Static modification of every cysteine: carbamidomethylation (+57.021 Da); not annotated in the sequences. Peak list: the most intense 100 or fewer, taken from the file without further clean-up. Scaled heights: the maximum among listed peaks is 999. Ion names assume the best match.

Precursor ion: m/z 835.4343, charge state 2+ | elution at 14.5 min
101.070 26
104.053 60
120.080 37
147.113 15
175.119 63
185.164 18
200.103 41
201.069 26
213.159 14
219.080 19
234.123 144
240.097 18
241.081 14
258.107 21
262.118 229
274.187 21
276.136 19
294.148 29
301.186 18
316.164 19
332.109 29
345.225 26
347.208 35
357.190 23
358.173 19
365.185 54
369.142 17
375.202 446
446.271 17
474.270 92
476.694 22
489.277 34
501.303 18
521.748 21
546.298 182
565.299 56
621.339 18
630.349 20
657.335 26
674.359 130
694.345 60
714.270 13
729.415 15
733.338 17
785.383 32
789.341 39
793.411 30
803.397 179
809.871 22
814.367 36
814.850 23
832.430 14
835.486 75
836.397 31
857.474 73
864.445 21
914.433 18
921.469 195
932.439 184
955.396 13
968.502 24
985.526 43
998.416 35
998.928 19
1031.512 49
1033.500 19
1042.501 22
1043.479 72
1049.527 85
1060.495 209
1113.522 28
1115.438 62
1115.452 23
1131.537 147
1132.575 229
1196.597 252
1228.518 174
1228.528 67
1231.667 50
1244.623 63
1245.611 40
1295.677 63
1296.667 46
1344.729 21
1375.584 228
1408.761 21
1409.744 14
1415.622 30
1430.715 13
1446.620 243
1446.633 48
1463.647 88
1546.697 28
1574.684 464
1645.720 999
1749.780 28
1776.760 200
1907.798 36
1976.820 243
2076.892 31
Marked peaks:
* 147.11 = y1
* 294.15 = y2
* 365.19 = y3
* 565.30 = y5
* 694.35 = y6
* 793.41 = y7
* 864.45 = y8
* 921.47 = y9
* 1049.53 = y10
* 1196.60 = y11
* 262.12 = b2
* 375.20 = b3
* 474.27 = b4
* 621.34 = b5
* 276.14 = y2-H2O
* 301.19 = y3-CH4SO
* 501.30 = y5-CH4SO
* 630.35 = y6-CH4SO
* 729.42 = y7-CH4SO
* 857.47 = y9-CH4SO
* 985.53 = y10-CH4SO
* 1031.51 = y10-H2O
* 1231.67 = y12-CH4SO
* 357.19 = b3-H2O
* 358.17 = b3-NH3
* 234.12 = a2
* 347.21 = a3
* 101.07 = Q immonium
* 104.05 = M immonium
* 120.08 = F immonium
Candidates:
- NFLVFQGAVESIAM[Oxidation]K | high, 99%
Molecular formula: C76H120N18O22S; Theoretical neutral mass: 1668.8545 Da; Backbone bonds with an ion: 12 of 14; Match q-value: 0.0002; Order taken from the database: N1-F2, S11-I12
Likely interfering peptide: MVCHGEHTYLFAQAMMSVLAQEEQGGSAVR (4+, m/z 835.14): y1 175.12, y2 274.19, y3 345.23, y5 489.28, y6 546.30, y7 674.36, b6 714.27, y8 803.40, y9 932.44, y10 1060.50, b9 1115.44, y11 1131.54, b10 1228.52, y12 1244.62, b11 1375.58, y14 1430.72, b12 1446.63, b13 1574.68, b14 1645.72, b15 1776.76, b16 1907.80

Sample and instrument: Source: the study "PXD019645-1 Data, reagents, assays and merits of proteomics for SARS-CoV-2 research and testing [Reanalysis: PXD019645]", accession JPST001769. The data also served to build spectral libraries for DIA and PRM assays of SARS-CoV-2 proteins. Proteolysis: trypsin. The instrument used was Orbitrap Fusion Lumos.